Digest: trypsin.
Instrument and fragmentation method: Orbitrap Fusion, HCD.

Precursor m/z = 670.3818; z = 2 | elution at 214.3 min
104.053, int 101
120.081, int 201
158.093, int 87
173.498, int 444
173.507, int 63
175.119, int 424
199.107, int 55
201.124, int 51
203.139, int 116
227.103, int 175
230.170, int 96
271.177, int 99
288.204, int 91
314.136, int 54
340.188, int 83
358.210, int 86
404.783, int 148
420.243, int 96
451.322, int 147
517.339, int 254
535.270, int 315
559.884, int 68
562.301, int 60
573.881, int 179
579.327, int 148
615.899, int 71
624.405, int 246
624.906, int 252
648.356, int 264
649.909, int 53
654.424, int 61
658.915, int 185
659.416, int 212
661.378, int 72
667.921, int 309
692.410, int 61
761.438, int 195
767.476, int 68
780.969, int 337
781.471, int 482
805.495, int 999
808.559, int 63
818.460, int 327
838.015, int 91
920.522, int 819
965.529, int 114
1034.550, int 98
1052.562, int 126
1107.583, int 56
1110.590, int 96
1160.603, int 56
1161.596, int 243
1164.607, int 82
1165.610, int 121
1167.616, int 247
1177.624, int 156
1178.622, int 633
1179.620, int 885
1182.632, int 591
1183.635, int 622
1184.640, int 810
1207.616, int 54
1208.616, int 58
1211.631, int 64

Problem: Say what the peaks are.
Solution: y7+ at 805.495, y8+ at 920.522, y1+ at 175.119, b5+ at 818.460, b2+ at 535.270, b3+ at 648.356, immonium F at 120.081, b4+ at 761.438, y5+ at 579.327, b7+ at 1052.562, b6+ at 965.529, y2-NH3+ at 271.177, b7-H2O+ at 1034.550, b1+ at 420.243, y2+ at 288.204, y1-NH3+ at 158.093, y3-NH3+ at 358.210, prec-H2O++ at 661.378, y6+ at 692.410, y5-NH3+ at 562.301

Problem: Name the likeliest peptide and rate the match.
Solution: (tmtpro)-DDLLGFSLR (0.99)

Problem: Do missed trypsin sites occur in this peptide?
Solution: Zero.